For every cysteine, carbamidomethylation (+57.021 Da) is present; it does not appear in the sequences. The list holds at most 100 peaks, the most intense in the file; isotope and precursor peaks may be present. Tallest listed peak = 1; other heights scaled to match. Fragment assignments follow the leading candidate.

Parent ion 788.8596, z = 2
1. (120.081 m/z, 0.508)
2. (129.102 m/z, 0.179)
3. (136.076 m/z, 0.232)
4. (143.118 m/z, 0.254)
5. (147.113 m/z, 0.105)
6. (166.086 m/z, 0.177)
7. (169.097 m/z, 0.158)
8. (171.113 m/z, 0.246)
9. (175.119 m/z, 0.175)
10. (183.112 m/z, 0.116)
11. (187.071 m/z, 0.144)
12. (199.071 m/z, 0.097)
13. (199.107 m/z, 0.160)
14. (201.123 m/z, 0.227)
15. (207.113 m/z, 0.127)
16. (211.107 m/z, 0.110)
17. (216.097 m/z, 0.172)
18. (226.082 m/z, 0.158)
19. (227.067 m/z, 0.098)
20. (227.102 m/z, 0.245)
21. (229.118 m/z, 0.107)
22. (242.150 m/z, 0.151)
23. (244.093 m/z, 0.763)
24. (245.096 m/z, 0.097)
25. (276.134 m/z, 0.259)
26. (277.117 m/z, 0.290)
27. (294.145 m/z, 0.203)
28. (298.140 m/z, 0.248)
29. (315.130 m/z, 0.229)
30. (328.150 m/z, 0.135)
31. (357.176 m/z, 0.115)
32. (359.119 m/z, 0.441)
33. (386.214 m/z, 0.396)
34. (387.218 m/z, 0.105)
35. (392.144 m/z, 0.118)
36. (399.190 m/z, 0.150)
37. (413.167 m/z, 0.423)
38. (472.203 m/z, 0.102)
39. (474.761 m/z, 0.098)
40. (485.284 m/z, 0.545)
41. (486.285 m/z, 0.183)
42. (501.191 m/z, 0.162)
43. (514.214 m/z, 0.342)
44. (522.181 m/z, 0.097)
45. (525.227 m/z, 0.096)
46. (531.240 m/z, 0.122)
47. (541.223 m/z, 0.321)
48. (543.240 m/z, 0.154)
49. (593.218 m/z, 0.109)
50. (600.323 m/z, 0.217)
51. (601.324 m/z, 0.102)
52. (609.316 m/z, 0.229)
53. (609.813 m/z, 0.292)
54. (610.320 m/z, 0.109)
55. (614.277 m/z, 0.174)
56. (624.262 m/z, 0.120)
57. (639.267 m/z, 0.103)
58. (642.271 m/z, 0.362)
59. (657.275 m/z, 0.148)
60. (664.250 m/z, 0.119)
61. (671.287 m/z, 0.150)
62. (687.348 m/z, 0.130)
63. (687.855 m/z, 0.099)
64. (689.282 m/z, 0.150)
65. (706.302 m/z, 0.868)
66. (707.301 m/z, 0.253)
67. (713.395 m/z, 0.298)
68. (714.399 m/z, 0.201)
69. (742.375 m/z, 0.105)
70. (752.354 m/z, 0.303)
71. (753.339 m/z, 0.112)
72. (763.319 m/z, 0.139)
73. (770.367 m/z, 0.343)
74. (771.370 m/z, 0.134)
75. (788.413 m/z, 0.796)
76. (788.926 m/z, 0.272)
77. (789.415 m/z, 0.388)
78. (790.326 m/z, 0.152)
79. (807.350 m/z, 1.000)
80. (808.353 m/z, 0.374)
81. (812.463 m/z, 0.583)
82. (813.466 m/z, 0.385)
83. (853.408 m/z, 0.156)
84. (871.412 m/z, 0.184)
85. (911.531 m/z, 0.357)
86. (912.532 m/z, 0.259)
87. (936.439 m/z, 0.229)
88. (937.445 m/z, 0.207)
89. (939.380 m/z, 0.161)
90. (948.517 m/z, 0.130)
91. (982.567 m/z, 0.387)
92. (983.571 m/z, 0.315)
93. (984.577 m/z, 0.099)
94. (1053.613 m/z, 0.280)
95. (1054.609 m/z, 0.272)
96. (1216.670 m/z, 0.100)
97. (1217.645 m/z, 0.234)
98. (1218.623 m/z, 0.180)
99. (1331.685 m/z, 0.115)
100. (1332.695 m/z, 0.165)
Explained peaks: 166.086 = y1 +F, 294.145 = y2 +Q, 706.302 = y6, 807.350 = y7 +T, 171.113 = b2 +GI, 242.150 = b3 +A, 357.176 = b4 +D, 472.203 = b5 +D, 543.240 = b6 +A, 614.277 = b7 +A, 770.367 = b9 +GV, 871.412 = b10 +T, 276.134 = y2-H2O, 277.117 = y2-NH3, 392.144 = y3-NH3, 689.282 = y6-NH3, 525.227 = b6-H2O, 752.354 = b9-H2O, 853.408 = b10-H2O, 143.118 = a2, 742.375 = a9, 298.140 = int PEA, 315.130 = int ADQ, 328.150 = int TPE, 413.167 = int PEAD, 541.223 = int PEADQ, 120.081 = imm F, 707.301 = y6 M+1, 771.370 = b9 M+1, 808.353 = y7 M+1
Assignment: GIADDAAGVTPEADQF, probability 99%
Modified residues: none; Elemental formula: C67H101N17O27; Monoisotopic mass: 1575.7053 Da; Precursor mass error: -0.4 ppm; Share of listed intensity explained: 35%; Backbone bonds with an ion: 10 of 15
Another precursor seems to contribute: NEDYAAVVIDVPNR, charge 2, m/z 787.89; its peaks: 175.119 = y1, 244.093 = b2, 359.119 = b3, 386.214 = y3, 485.284 = y4, 522.181 = b4, 593.218 = b5, 713.395 = y6, 763.319 = b7, 812.463 = y7, 911.531 = y8, 982.567 = y9, 1216.670 = y11, 1331.685 = y12

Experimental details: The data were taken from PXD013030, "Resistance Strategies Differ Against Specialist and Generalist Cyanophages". Conditions of this sample: organism: Synechococcus; treatment: cyanophage infection. The sample was digested using trypsin. Fragmentation was carried out by HCD, with Q Exactive as the instrument.